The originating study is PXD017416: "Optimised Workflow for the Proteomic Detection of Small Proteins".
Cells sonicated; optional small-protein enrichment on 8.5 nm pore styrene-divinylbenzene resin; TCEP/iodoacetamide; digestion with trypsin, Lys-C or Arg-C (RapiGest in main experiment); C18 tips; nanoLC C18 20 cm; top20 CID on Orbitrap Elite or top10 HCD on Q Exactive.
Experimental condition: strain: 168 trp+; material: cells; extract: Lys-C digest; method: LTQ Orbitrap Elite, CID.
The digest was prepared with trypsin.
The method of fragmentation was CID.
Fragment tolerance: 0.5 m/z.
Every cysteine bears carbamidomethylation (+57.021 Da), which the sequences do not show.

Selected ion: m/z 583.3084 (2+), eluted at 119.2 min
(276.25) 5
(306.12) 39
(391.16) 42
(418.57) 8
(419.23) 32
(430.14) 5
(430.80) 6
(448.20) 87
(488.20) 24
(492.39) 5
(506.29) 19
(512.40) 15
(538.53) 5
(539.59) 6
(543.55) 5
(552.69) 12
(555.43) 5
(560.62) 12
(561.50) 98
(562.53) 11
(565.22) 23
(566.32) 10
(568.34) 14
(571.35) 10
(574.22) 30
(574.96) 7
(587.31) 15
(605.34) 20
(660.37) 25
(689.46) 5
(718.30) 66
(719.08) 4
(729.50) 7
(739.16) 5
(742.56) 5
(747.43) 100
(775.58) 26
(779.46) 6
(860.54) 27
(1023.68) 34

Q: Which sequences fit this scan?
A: [Carbamyl]-VYISVLGDEK - good

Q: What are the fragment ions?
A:
y2 276.25
b2 306.12
y3 391.16
b3 419.23
y4-H2O 430.14
y8++ 430.80
y4 448.20
b4-H2O 488.20
b4 506.29
y9++ 512.40
y5 561.50
y5 M+1 562.53
precursor-H2O++ 574.22
b5-H2O 587.31
b5 605.34
y6 660.37
b6 718.30
y7-H2O 729.50
y7 747.43
b7 775.58
y8 860.54
y9 1023.68

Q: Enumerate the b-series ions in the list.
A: b2, b3, b4, b5, b6 and b7.